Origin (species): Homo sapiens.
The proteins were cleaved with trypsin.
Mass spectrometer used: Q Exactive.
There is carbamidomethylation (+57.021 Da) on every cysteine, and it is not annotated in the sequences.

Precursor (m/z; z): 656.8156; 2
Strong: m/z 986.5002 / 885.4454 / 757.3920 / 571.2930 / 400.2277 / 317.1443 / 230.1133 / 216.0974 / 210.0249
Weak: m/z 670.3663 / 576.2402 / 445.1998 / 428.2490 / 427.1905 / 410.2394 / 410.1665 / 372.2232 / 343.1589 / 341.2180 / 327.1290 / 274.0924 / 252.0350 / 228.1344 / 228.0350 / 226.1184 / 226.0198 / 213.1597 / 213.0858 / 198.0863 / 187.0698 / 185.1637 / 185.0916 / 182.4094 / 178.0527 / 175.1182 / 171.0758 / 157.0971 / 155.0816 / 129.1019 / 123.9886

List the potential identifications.
DPNTQSVGNPQR
Assignment confidence: 0.99
Could also be: none in contention

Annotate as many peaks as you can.
- y7, 757.39
- int(TQS), 317.14
- y5, 571.29
- y8, 885.45
- y9, 986.50
- y3, 400.23
- a2, 185.09
- b4-H2O, 410.17
- y1, 175.12
- y6, 670.37
- b2, 213.09
- b3, 327.13

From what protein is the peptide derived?
GTPase Era, mitochondrial (ERAL1, O75616), residues 285 to 296.

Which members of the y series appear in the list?
y1, y3, y5, y6, y7, y8 and y9.

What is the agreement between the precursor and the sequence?
The m/z should be 656.8156 in theory, so the error is -0.1 ppm.